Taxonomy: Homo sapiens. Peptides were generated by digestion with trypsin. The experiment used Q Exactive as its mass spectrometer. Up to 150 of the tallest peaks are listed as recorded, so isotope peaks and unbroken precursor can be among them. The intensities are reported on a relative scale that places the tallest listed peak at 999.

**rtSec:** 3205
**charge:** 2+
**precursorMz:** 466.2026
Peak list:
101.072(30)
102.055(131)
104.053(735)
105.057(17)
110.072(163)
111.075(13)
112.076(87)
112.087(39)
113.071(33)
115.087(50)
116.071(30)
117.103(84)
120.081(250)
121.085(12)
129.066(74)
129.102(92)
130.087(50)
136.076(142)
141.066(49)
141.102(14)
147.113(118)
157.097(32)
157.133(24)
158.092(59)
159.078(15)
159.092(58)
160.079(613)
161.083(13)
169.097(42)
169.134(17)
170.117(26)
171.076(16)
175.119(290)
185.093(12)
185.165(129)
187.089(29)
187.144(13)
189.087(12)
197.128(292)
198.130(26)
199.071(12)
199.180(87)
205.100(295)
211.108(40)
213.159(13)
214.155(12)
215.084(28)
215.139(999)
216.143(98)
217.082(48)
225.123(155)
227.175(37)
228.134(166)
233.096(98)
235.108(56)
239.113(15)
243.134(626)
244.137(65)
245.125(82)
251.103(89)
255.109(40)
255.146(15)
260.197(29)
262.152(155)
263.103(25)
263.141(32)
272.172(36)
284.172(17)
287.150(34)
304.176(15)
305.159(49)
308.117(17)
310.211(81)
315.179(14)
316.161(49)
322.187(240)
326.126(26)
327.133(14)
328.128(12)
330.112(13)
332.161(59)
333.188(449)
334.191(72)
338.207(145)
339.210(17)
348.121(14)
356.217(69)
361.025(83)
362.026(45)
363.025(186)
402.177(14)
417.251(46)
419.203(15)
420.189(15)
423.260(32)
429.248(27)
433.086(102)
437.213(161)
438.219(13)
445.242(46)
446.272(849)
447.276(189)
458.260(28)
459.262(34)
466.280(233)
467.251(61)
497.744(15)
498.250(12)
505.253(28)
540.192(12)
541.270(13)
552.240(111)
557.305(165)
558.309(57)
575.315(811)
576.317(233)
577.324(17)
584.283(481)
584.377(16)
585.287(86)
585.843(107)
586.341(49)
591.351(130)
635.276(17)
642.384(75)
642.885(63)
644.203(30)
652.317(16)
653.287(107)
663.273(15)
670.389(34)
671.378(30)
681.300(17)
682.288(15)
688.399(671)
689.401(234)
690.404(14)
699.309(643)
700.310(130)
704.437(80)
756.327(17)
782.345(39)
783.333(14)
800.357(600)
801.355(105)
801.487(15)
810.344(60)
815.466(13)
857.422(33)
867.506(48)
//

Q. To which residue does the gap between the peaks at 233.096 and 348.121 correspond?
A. Gap of 115.025 observed, consistent with residue mass 115.027 for aspartate (D).

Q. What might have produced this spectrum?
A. MTDFDRF
Probability: 0.99

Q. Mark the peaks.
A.
* 322.187 = y2
* 437.213 = y3
* 584.283 = y4
* 699.309 = y5
* 800.357 = y6
* 233.096 = b2
* 348.121 = b3
* 304.176 = y2-18
* 305.159 = y2-17
* 419.203 = y3-18
* 420.189 = y3-17
* 681.300 = y5-18
* 682.288 = y5-17
* 782.345 = y6-18
* 783.333 = y6-17
* 215.084 = b2-18
* 330.112 = b3-18
* 205.100 = a2
* 104.053 = Imm-M
* 112.087 = Imm-R-17
* 120.081 = Imm-F
* 105.057 = Imm-M iso1
* 121.085 = Imm-F iso1
* 438.219 = y3 iso1
* 585.287 = y4 iso1
* 700.310 = y5 iso1
* 801.355 = y6 iso1

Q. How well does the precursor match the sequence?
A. Taking 466.2026 as the calculated m/z, the error equals +0.1 ppm.

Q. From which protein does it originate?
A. Large ribosomal subunit protein eL14 (RPL14, P50914), residues 104 to 110.